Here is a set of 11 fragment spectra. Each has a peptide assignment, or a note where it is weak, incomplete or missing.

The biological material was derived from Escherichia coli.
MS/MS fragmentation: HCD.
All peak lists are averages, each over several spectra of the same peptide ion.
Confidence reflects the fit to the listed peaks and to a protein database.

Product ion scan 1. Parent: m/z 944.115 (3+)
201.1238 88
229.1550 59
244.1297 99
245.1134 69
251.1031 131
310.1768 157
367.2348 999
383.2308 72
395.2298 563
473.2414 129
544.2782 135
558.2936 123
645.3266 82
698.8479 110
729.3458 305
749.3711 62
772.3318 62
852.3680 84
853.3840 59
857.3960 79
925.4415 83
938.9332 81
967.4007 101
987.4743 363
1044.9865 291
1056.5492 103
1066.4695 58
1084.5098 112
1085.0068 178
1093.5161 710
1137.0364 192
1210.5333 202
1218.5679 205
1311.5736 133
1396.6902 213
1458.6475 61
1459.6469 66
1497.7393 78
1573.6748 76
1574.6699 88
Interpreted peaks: y(2) at 310.1768; y(3) at 473.2414; y(4) at 544.2782; y(8) at 1056.5492; y(11) at 1396.6902; y(11) 2+ at 698.8479; y(12) at 1497.7393; y(12) 2+ at 749.3711; y(16) 2+ at 987.4743; y(17) 2+ at 1044.9865; y(18) 2+ at 1093.5161; y(19) 2+ at 1137.0364; y(20) 2+ at 1218.5679; b(4) at 395.2298; b(5) at 558.2936; b(6) at 645.3266; y(18)-H2O 2+ at 1084.5098; y(18)-NH3 2+ at 1085.0068; a(4) at 367.2348; YS internal at 251.1031
Candidate: Q[Gln->pyro-Glu]IGIYSPN[Deamidated]GQQYTPQDREQVAYYK, probability 90%
Organism: Escherichia coli
Order not shown by the fragments: Q1-I4, G9-Y12, P14-D16, R17-V20, Y23-K24

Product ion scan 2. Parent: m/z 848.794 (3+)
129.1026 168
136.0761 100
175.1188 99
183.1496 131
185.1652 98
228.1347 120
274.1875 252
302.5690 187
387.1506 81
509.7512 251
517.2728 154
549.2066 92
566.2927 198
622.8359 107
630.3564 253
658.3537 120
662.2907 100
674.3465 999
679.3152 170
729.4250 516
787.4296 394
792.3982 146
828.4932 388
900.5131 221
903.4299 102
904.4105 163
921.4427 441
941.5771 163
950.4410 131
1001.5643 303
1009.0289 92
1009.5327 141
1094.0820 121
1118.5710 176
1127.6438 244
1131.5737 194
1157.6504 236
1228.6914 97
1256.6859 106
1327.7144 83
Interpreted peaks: y(7) at 674.3465; y(8) at 787.4296; y(9) at 900.5131; y(10) at 1001.5643; y(12) at 1157.6504; y(13) at 1228.6914; y(1)-H2O at 129.1026; b(5)-H2O at 549.2066; b(6)-H2O at 662.2907; b(8)-H2O at 904.4105; AGV internal at 228.1347
Candidate: QHN[Deamidated]DAILEPLIAAGVTLLPNTSGAK, probability 85%
Organism: Escherichia coli
Order not shown by the fragments: Q1-A12, G14-V15, P19-K25
Probable co-eluting peptide: LVKDYLDGVDVAEGELVVLENVR/3 at m/z 848.79, with y(1) at 175.1188; y(2) at 274.1875; y(4) at 517.2728; y(5) at 630.3564; y(6) at 729.4250; y(7) at 828.4932; y(8) at 941.5771; b(10) at 1118.5710; y(10) at 1127.6438; y(11) at 1256.6859; y(12) at 1327.7144

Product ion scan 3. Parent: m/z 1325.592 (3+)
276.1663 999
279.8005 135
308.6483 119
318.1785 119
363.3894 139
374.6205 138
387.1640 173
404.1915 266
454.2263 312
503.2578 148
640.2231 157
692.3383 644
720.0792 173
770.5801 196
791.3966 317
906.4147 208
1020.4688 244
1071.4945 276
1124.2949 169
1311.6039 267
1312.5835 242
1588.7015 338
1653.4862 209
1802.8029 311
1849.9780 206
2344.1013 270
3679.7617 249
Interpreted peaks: y(2) at 276.1663; y(6) at 692.3383; y(7) at 791.3966; y(8) at 906.4147; y(9) at 1020.4688; y(11) at 1311.6039; y(13) at 1588.7015; y(15) at 1802.8029; b(3) at 404.1915; b(4) at 503.2578; b(3)-NH3 at 387.1640; PQLD internal at 454.2263
Candidate: QFQVFSEQN[Deamidated]TSSYSAEPQLDVNYYQNDVGPFDTR, probability 80%; alternatively QFQVFSEQNTSSYSAEPQLDVN[Deamidated]YYQNDVGPFDTR, probability 10%
The fragments leave the site open.
Organism: Escherichia coli

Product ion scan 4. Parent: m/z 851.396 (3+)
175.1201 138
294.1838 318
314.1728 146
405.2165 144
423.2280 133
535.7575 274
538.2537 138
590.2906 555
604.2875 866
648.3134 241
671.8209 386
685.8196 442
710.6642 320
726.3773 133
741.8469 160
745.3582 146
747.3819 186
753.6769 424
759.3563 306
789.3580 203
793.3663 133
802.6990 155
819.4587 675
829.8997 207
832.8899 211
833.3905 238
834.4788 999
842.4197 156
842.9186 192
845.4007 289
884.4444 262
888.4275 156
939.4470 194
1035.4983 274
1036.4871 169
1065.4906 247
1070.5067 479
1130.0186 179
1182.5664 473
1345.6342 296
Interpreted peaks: y(2) at 294.1838; y(3) at 423.2280; y(4) at 538.2537; y(6) at 789.3580; y(7) at 888.4275; y(8) at 1035.4983; y(9) at 1182.5664; y(10) at 1345.6342; y(11) 2+ at 741.8469; b(6) at 648.3134; b(7) at 747.3819; b(8) at 884.4444; b(10) at 1070.5067; b(10) 2+ at 535.7575; b(11) 2+ at 604.2875; b(12) 2+ at 685.8196; b(13) 2+ at 759.3563; b(14) 2+ at 832.8899; b(16) 2+ at 939.4470; b(18) 2+ at 1065.4906; b(19) 2+ at 1130.0186; y(3)-H2O at 405.2165; p-H2O 3+ at 845.4007; b(14) 2+ isotope at 833.3905; y(8) isotope at 1036.4871
Candidate: Q[Gln->pyro-Glu]PRPGEVHGEHYFFVNHDEFK, probability 99%
Organism: Escherichia coli
Order not shown by the fragments: Q1-E6, G9-E10, F20-K21

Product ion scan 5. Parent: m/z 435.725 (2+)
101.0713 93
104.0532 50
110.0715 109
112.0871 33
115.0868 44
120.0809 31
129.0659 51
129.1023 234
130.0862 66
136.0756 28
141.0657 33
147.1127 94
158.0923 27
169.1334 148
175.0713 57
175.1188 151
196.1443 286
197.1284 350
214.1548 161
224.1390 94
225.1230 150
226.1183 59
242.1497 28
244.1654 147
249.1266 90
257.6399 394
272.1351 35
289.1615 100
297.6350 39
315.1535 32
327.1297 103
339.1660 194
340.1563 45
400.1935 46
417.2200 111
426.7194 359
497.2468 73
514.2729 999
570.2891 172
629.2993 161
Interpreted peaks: y(1) at 175.1188; y(2) at 289.1615; y(3) at 417.2200; y(4) at 514.2729; y(4) 2+ at 257.6399; y(5) at 629.2993; y(5) 2+ at 315.1535; b(2) at 242.1497; y(1)-NH3 at 158.0923; y(2)-NH3 at 272.1351; y(3)-NH3 at 400.1935; y(4)-NH3 at 497.2468; y(4)-NH3 2+ at 249.1266; b(2)-H2O at 224.1390; b(2)-NH3 at 225.1230; b(3)-H2O at 339.1660; a(1) at 101.0713; a(2) at 214.1548; p-H2O 2+ at 426.7194; PQ internal at 226.1183; PQN internal at 340.1563; imm R-NH3 at 112.0871
Candidate: QLDPQNR, probability 99%
Organism: Escherichia coli
Order not shown by the fragments: Q1-L2

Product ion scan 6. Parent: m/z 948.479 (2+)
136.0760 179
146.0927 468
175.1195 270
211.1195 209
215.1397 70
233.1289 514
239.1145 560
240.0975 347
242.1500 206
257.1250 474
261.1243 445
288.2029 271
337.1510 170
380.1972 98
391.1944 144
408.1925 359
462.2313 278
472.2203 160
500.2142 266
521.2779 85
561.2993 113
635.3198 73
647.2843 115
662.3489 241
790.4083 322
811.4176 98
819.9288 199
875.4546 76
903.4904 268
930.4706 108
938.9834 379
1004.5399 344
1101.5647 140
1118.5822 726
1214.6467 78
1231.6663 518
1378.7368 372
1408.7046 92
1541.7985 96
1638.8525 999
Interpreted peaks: y(1) at 175.1195; y(3) at 391.1944; y(4) at 462.2313; y(5) at 561.2993; y(6) at 662.3489; y(7) at 790.4083; y(8) at 903.4904; y(9) at 1004.5399; y(10) at 1118.5822; y(11) at 1231.6663; y(12) at 1378.7368; y(13) at 1541.7985; y(14) at 1638.8525; y(14) 2+ at 819.9288; y(10)-NH3 at 1101.5647; y(11)-NH3 at 1214.6467; y(14)-NH3 2+ at 811.4176; b(2)-H2O at 240.0975; b(3)-H2O at 337.1510; b(4)-H2O at 500.2142; b(5)-H2O at 647.2843; TL internal at 215.1397; PY-CO internal at 233.1289; LQ internal at 242.1500; PY internal at 261.1243; PYF internal at 408.1925; PYFL internal at 521.2779; PYFLN internal at 635.3198; imm Y at 136.0760
Candidate: Q[Deamidated]QPYFLNTLQTVASER, probability 60%; alternatively QQ[Deamidated]PYFLNTLQTVASER, probability 35%
The fragments leave the site open.
Organism: Escherichia coli

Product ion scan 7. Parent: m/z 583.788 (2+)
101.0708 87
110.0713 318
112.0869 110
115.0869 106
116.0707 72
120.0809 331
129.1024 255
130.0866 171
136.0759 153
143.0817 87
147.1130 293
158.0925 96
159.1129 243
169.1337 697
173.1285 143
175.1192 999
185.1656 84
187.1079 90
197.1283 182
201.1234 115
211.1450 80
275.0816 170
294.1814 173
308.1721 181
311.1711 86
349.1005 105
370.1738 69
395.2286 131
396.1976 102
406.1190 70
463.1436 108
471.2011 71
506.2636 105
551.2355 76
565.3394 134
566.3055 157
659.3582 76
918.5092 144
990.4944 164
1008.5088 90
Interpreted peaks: y(1) at 147.1130; y(2) at 294.1814; y(3) at 395.2286; y(5) at 565.3394; b(2) at 197.1283; b(3) at 311.1711; b(4) at 471.2011; y(1)-H2O at 129.1024; y(1)-NH3 at 130.0866; a(2) at 169.1337; C[Carbamidomethyl]MG internal at 349.1005; NC[Carbamidomethyl]M internal at 406.1190; NC[Carbamidomethyl]MG internal at 463.1436; imm F at 120.0809
Candidate: PVNC[Carbamidomethyl]MGLTFK, probability 99%
Organism: Escherichia coli
Order not shown by the fragments: P1-V2, G6-L7

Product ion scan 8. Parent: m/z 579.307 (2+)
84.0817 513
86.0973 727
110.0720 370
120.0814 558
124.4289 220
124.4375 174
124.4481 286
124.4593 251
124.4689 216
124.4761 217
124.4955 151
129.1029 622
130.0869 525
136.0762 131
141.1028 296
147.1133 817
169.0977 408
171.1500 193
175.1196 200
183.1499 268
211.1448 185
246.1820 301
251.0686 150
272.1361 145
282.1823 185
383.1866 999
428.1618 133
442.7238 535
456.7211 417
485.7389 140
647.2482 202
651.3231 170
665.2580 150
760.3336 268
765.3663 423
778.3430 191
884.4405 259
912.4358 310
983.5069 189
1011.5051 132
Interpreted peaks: y(1) at 147.1133; y(2) at 246.1820; b(2) at 272.1361; b(5) at 651.3231; b(6) at 765.3663; b(6) 2+ at 383.1866; b(7) at 912.4358; b(7) 2+ at 456.7211; b(8) at 1011.5051; y(1)-H2O at 129.1029; y(1)-NH3 at 130.0869; y(8)-H2O at 983.5069; a(7) at 884.4405; imm K-NH3 at 84.0817; imm L/I at 86.0973; imm H at 110.0720; imm F at 120.0814
Candidate: RDHLENFVK, probability 99%
Organism: Escherichia coli
Order not shown by the fragments: R1-D2, H3-E5

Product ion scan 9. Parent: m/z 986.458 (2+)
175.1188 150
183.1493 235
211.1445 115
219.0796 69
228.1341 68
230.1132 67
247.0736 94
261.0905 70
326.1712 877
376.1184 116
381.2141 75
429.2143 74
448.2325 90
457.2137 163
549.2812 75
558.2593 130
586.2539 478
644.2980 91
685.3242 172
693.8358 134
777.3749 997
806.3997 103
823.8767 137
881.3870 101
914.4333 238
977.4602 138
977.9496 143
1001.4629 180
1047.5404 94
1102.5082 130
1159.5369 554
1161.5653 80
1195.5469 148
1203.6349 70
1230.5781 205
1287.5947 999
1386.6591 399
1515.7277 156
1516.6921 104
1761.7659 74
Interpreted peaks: y(1) at 175.1188; y(3) at 448.2325; y(4) at 549.2812; y(6) at 777.3749; y(7) at 914.4333; y(8) at 1001.4629; y(9) at 1102.5082; y(10) at 1159.5369; y(11) at 1230.5781; y(12) at 1287.5947; y(12) 2+ at 644.2980; y(13) at 1386.6591; y(13) 2+ at 693.8358; y(15) 2+ at 823.8767; y(16) at 1761.7659; y(16) 2+ at 881.3870; b(2) at 211.1445; b(3) at 326.1712; b(4) at 457.2137; b(5) at 586.2539; b(6) at 685.3242; b(12) at 1195.5469; a(2) at 183.1493; a(4) at 429.2143; a(5) at 558.2593; p-H2O 2+ at 977.4602; p-NH3 2+ at 977.9496; DM-CO internal at 219.0796; VGA internal at 228.1341; AGT internal at 230.1132; DM internal at 247.0736; ME internal at 261.0905; DME internal at 376.1184
Candidate: PLDMEVGAGTSHPMTC[Carbamidomethyl]LR, probability 99%
Organism: Escherichia coli
Order not shown by the fragments: P1-L2, P13-M14, C16-L17

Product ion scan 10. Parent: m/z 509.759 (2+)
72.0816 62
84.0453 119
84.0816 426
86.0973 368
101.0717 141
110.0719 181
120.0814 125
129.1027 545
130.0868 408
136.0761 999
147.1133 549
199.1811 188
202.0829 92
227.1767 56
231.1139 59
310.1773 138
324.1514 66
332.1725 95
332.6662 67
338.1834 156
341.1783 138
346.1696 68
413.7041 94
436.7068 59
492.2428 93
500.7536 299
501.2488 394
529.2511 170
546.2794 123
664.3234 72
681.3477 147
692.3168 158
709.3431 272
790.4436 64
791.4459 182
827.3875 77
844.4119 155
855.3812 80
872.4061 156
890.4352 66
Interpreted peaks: y(1) at 147.1133; y(2) at 310.1773; b(4) at 546.2794; b(5) at 709.3431; b(6) at 872.4061; b(6) 2+ at 436.7068; y(1)-H2O at 129.1027; y(1)-NH3 at 130.0868; b(4)-NH3 at 529.2511; b(5)-NH3 at 692.3168; b(5)-H2O 2+ at 346.1696; b(6)-NH3 at 855.3812; a(1) at 101.0717; a(5) at 681.3477; a(6) at 844.4119; p-H2O 2+ at 500.7536; p-NH3 2+ at 501.2488; imm Q-NH3 at 84.0453; imm K-NH3 at 84.0816; imm F at 120.0814; imm Y at 136.0761
Candidate: QFRNYYK, probability 99%
Organism: Escherichia coli
Order not shown by the fragments: Q1-N4

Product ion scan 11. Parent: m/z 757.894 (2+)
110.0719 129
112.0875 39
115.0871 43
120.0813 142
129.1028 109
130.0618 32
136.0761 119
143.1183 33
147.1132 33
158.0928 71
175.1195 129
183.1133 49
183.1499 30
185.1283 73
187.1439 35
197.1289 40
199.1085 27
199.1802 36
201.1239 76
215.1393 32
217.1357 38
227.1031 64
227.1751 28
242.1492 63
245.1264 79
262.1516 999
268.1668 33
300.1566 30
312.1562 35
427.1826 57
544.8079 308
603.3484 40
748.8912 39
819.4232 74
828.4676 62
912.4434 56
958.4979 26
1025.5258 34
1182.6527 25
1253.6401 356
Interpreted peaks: y(1) at 175.1195; y(2) at 262.1516; y(5) at 603.3484; y(7) at 819.4232; y(9) 2+ at 544.8079; b(3) at 312.1562; b(4) at 427.1826; b(8) at 912.4434; b(9) at 1025.5258; b(11) at 1253.6401; y(1)-NH3 at 158.0928; y(2)-NH3 at 245.1264; y(8)-NH3 at 958.4979; a(2) at 183.1133; p-H2O 2+ at 748.8912; LL-CO internal at 199.1802; VT internal at 201.1239; LL internal at 227.1751; imm R-NH3 at 112.0875
Candidate: Q[Gln->pyro-Glu]VTDLRSELLDSR, probability 99%
Organism: Escherichia coli
Order not shown by the fragments: Q1-T3, L5-R6, S7-E8, L10-D11